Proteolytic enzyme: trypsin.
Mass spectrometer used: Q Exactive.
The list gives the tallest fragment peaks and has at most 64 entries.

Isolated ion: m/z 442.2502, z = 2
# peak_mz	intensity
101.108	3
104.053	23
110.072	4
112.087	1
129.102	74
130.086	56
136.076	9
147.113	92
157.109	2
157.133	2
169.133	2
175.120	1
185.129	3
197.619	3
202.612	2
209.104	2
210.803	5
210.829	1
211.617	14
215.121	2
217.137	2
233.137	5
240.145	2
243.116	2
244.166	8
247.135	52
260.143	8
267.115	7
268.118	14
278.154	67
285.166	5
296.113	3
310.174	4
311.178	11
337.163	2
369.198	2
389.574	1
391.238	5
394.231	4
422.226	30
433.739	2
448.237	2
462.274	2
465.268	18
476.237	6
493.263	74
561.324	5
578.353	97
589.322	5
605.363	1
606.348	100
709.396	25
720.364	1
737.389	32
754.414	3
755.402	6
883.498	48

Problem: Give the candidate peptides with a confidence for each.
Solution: RQHAIMK (99%)

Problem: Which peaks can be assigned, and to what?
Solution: imm(K) (101.108), imm(M) (104.053), imm(H) (110.072), imm(R-NH3) (112.087), y1-H2O (129.102), y1-NH3 (130.086), y1 (147.113), int(AI-CO) (157.133), int(AI) (185.129), int(HA) (209.104), b4²⁺ (247.135), y2-H2O (260.143), y2 (278.154), b2 (285.166), int(QHA) (337.163), b6²⁺ (369.198), y3 (391.238), a3 (394.231), b3 (422.226), precursor-NH3²⁺ (433.739), y4 (462.274), a4 (465.268), b4-NH3 (476.237), b4 (493.263), a5 (578.353), b5-NH3 (589.322), b5 (606.348), a6 (709.396), b6-NH3 (720.364), b6 (737.389), precursor (883.498)

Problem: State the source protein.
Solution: Asparagine--tRNA ligase (asnS, P39772), residues 125 to 131.

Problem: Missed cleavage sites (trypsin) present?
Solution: missed=1; after R1.

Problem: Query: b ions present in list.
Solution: b2, b3, b4, b5 and b6.

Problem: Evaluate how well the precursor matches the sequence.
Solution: The calculated m/z equals 442.2502; accordingly, the error equals +0.1 ppm.